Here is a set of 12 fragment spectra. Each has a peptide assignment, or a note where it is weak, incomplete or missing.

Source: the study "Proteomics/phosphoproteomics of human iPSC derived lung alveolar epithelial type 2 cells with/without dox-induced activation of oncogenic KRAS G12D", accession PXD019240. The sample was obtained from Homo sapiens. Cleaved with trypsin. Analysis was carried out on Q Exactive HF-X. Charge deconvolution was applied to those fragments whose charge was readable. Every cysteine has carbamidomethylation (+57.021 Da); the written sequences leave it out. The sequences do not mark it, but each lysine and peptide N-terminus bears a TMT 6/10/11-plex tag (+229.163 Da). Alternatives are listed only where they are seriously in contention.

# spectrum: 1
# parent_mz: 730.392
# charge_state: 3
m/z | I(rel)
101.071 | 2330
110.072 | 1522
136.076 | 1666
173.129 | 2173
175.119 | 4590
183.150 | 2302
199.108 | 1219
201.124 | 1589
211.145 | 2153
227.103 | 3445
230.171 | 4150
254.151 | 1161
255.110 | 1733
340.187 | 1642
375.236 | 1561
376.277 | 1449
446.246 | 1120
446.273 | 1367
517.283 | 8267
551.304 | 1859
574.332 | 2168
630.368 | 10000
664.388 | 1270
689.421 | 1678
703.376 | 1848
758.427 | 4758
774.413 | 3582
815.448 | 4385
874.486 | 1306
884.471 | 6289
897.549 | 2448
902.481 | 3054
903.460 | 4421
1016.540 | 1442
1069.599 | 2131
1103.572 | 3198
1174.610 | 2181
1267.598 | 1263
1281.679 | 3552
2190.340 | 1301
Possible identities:
- ESAIQGSLASLEAEQASIR (very strong, 99%)
Modified residues: only the fixed ones
Source protein: FYVE and coiled-coil domain-containing protein 1 (FYCO1, Q9BQS8)
Observed mass: 2188.154 Da
Order not fixed by the main ion series: E1-S2, S17-I18
Identified fragments: y1 175.119; y3 375.236; y4 446.273; y5 574.332; y6 703.376; y7 774.413; y8 903.460; y9 1016.540; y10 1103.572; y11 1174.610; b2 446.246; b3 517.283; b4 630.368; b5 758.427; b6 815.448; b7 902.481; b7-H2O 884.471; a7 874.486; SL-CO internal 173.129; SL internal 201.124; immonium Q 101.071; intact tag 230.171

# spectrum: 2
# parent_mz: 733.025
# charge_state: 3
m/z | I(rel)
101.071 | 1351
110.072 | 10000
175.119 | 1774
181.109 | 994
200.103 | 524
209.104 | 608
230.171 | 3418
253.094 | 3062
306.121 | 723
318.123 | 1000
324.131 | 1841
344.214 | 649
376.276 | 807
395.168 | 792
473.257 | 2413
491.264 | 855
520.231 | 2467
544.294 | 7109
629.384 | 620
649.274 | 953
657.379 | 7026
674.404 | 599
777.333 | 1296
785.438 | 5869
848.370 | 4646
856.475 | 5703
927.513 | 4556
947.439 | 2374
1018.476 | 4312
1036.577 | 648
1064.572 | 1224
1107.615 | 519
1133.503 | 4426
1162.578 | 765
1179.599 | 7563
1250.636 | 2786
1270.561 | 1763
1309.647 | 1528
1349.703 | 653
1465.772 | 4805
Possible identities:
- NEAIQAAHDAVAQEGQCR (very strong, 99%)
Modified residues: only the fixed ones
Source protein: Ubiquitin carboxyl-terminal hydrolase isozyme L1 (UCHL1, P09936)
Observed mass: 2196.053 Da
Order not fixed by the main ion series: G15-C17
Identified fragments: y1 175.119; y4 520.231; y5 649.274; y6 777.333; y7 848.370; y8 947.439; y9 1018.476; y10 1133.503; y11 1270.561; b1 344.214; b2 473.257; b3 544.294; b4 657.379; b5 785.438; b6 856.475; b7 927.513; b8 1064.572; b9 1179.599; b10 1250.636; b11 1349.703; y2-NH3 318.123; b9-NH3 1162.578; a4 629.384; a8 1036.577; AH-CO internal 181.109; QA internal 200.103; AH internal 209.104; HD internal 253.094; AHD internal 324.131; AAHD internal 395.168; immonium Q 101.071; immonium H 110.072; intact tag 230.171

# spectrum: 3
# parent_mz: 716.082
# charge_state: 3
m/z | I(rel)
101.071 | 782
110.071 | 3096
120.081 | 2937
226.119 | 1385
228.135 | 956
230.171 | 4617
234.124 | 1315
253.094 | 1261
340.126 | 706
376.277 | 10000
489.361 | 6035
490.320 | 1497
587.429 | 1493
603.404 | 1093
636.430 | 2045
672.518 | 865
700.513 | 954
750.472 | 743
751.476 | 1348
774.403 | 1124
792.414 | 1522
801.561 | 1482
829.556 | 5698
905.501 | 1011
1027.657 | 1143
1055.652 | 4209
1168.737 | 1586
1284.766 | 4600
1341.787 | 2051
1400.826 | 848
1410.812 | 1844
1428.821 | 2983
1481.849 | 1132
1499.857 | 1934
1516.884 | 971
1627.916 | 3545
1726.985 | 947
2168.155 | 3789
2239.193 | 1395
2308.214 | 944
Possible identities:
- CTLTSIPQTQALLNK (strong, 90%)
Modified residues: only the fixed ones
Source protein: Protein transport protein Sec24A (SEC24A, O95486)
Observed mass: 2145.224 Da
Order not fixed by the main ion series: C1-S5, P7-L12
Identified fragments: y1 376.277; y2 490.320; y3 603.404; b5 792.414; b6 905.501; b5-H2O 774.403; immonium Q 101.071; intact tag 230.171

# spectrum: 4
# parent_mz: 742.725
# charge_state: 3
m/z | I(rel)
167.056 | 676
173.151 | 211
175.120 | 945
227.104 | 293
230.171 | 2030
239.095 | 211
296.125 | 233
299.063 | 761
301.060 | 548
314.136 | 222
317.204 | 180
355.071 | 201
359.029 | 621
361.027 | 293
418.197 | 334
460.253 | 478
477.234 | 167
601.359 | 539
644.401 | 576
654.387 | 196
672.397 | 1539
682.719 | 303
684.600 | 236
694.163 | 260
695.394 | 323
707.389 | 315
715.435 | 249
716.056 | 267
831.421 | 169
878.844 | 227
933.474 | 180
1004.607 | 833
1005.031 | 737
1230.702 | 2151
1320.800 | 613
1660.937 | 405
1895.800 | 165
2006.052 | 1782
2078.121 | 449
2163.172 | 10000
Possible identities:
- SCM(ox)LTGTPESVQSAKR (strong, 90%)
Modified residues: oxidation on M3
Source protein: Far upstream element-binding protein 1 (FUBP1, Q96AE4)
Observed mass: 2225.153 Da
Order not fixed by the main ion series: M3-T7, P8-E9, S10-K15
Identified fragments: y1 175.120; y7 1004.607; y9 1230.702; b1 317.204; b2 477.234; b6-CH4SO 831.421; intact tag 230.171

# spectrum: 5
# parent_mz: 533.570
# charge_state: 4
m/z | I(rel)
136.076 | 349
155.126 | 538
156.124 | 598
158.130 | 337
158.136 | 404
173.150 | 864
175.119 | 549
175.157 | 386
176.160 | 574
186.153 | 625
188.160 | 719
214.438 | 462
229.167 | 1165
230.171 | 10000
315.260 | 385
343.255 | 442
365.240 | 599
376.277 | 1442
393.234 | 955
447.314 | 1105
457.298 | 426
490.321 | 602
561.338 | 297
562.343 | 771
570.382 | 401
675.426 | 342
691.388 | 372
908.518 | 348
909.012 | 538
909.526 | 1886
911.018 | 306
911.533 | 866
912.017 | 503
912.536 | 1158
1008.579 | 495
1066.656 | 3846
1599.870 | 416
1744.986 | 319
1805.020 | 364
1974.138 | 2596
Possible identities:
- YKEEFEKNK (strong, 90%)
Modified residues: only the fixed ones
Source protein: LIM and SH3 domain protein 1 (LASP1, Q14847)
Observed mass: 2130.251 Da
Order not fixed by the main ion series: F5-K7
Identified fragments: y1 376.277; y2 490.321; y7++ 691.388; b1 393.234; b4 1008.579; a1 365.240; immonium Y 136.076; intact tag 230.171

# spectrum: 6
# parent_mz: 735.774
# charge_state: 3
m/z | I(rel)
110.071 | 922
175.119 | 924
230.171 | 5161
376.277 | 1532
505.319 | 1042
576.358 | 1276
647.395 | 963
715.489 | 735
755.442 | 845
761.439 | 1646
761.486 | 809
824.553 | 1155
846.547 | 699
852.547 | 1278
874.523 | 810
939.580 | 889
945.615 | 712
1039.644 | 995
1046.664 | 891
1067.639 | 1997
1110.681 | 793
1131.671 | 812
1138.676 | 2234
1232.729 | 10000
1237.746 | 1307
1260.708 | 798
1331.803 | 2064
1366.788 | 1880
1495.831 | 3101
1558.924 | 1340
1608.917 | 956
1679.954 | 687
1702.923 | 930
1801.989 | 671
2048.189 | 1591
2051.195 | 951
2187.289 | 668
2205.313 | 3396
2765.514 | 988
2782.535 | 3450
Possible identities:
- SATKVTADVINAAEK (very strong, 99%)
Modified residues: only the fixed ones
Source protein: D-3-phosphoglycerate dehydrogenase (PHGDH, O43175)
Observed mass: 2204.300 Da
Order not fixed by the main ion series: S1-K4, A7-D8
Identified fragments: y1 376.277; y2 505.319; y3 576.358; y4 647.395; y5 761.439; y6 874.523; y10 1260.708; b4 846.547; b5 945.615; b6 1046.664; b8 1232.729; b9 1331.803; b11 1558.924; p 2205.313; intact tag 230.171

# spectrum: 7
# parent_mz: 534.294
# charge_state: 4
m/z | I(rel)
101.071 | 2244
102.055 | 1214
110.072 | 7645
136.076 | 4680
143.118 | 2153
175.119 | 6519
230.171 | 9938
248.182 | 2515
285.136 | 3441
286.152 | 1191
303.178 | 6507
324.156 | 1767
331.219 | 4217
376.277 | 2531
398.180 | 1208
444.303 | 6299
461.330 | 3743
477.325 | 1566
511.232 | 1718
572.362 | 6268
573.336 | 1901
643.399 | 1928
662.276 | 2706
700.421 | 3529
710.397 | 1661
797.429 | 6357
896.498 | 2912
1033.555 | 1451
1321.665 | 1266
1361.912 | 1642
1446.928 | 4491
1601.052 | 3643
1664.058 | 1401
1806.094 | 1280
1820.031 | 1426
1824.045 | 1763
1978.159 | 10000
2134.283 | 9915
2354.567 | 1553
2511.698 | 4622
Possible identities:
- TLQAGLSSNHVSHGEVLR (very strong, 99%)
Modified residues: only the fixed ones
Source protein: Elongator complex protein 1 (ELP1, O95163)
Observed mass: 2133.147 Da
Order not fixed by the main ion series: S7-N9, G14-L17
Identified fragments: y1 175.119; y5 573.336; y6 710.397; y7 797.429; y8 896.498; y9 1033.555; y12 1321.665; b1 331.219; b2 444.303; b3 572.362; b4 643.399; b5 700.421; immonium Q 101.071; immonium E 102.055; immonium H 110.072; intact tag 230.171

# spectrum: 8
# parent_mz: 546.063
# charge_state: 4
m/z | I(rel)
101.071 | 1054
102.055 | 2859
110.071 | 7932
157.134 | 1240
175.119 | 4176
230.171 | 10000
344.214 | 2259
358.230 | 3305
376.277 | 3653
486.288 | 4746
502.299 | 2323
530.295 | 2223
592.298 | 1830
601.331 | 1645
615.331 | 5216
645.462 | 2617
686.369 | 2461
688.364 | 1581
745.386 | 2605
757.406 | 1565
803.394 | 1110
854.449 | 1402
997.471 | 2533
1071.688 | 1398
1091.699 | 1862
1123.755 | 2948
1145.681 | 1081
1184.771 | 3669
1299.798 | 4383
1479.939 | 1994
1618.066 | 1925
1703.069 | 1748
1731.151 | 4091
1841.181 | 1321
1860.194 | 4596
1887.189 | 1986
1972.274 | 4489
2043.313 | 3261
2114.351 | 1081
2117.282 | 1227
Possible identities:
- NWASGHDLQGKLQLR (very strong, 99%)
Modified residues: only the fixed ones
Source protein: NADH dehydrogenase [ubiquinone] 1 alpha subcomplex subunit 7 (NDUFA7, O95182)
Observed mass: 2180.223 Da
Order not fixed by the main ion series: Q9-L14
Identified fragments: y1 175.119; y7 1071.688; y8 1184.771; y9 1299.798; b1 344.214; b2 530.295; b3 601.331; b4 688.364; b5 745.386; b7 997.471; a2 502.299; immonium Q 101.071; immonium H 110.071; intact tag 230.171

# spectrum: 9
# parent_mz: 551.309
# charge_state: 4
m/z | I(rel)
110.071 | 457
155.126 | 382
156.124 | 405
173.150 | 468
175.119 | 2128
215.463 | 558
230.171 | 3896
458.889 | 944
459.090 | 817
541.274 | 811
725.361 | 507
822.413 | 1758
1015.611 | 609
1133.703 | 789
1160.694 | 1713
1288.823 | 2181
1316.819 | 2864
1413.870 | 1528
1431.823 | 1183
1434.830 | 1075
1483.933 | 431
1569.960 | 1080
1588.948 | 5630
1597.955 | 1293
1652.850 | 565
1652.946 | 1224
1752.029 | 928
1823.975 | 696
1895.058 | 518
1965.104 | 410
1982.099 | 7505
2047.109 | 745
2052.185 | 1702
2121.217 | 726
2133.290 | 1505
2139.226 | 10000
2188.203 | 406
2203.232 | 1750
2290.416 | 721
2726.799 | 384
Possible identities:
- GKGEKEPPSPGM(ox)ER (strong, 90%)
Modified residues: oxidation on M12
Source protein: Ribosomal RNA processing protein 1 homolog A (RRP1, P56182)
Observed mass: 2201.207 Da
Order not fixed by the main ion series: G1-E6, P8-S9, P10-G11, M12-E13
Identified fragments: y1 175.119; b6 1316.819; b7 1413.870; b9 1597.955; b11 1752.029; y5-CH4SO 541.274; y7-CH4SO 725.361; y8-CH4SO 822.413; a6 1288.823; a9 1569.960; intact tag 230.171

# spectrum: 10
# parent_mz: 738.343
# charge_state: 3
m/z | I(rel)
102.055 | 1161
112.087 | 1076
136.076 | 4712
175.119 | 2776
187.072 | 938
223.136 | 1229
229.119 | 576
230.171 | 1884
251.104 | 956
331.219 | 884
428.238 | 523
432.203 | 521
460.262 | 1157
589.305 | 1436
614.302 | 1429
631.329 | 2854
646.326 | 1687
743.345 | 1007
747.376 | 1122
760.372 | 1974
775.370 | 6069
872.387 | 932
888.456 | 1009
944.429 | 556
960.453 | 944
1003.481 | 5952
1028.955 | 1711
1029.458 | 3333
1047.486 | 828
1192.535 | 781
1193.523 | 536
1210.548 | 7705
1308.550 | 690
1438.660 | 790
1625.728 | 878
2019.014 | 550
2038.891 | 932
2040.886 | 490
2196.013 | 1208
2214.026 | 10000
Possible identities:
- TEEGEIDYSAEEGENRR (very strong, 99%)
Modified residues: only the fixed ones
Source protein: Heterogeneous nuclear ribonucleoprotein L-like (HNRNPLL, Q8WVV9)
Observed mass: 2212.007 Da
Order not fixed by the main ion series: A10-E11, G13-E14, N15-R16
Identified fragments: y1 175.119; y3++ 223.136; y5 631.329; y6 760.372; y8 960.453; y9 1047.486; y10 1210.548; y12 1438.660; b1 331.219; b2 460.262; b3 589.305; b4 646.326; b5 775.370; b6 888.456; b7 1003.481; y3-NH3 428.238; y5-NH3 614.302; y6-NH3 743.345; y7-NH3 872.387; y10-H2O 1192.535; y10-NH3 1193.523; y11-NH3 1308.550; a5 747.376; EG internal 187.072; ID internal 229.119; YS internal 251.104; immonium E 102.055; immonium R-NH3 112.087; immonium Y 136.076; intact tag 230.171

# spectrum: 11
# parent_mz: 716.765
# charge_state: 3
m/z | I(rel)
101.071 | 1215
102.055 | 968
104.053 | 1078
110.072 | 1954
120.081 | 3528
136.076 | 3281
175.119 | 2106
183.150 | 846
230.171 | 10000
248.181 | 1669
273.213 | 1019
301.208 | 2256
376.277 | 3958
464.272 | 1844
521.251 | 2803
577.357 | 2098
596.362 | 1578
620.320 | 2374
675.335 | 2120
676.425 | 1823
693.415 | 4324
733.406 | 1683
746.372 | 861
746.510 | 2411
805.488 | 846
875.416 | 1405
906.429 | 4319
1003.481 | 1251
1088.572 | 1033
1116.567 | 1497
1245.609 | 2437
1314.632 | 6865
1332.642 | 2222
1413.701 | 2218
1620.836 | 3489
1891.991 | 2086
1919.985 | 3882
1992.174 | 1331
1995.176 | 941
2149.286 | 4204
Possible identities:
- AYIVQLQIEDLTRK (strong, 90%)
Modified residues: only the fixed ones
Source protein: Splicing factor 1 (SF1, Q15637)
Observed mass: 2147.273 Da
Order not fixed by the main ion series: Q5-D10, L11-R13
Identified fragments: y1 376.277; y4 746.510; b1 301.208; b2 464.272; b3 577.357; b4 676.425; a1 273.213; immonium Q 101.071; immonium E 102.055; immonium Y 136.076; intact tag 230.171

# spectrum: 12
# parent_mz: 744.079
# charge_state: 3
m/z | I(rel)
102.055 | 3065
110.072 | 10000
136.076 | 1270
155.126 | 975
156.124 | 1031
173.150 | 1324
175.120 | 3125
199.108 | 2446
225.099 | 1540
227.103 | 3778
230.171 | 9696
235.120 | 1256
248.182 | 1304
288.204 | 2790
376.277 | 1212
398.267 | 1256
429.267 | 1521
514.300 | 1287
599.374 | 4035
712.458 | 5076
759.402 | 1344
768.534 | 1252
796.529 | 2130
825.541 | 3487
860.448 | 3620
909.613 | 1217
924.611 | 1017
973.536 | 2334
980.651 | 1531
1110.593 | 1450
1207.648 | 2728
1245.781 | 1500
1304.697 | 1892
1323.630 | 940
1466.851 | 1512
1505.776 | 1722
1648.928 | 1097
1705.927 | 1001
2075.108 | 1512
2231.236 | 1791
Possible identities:
- KAHLALEEDLNSEFR (weak, 60%)
Observed mass: 2229.215 Da
Identified fragments: y1 175.120; b3++ 398.267; immonium E 102.055; immonium H 110.072; intact tag 230.171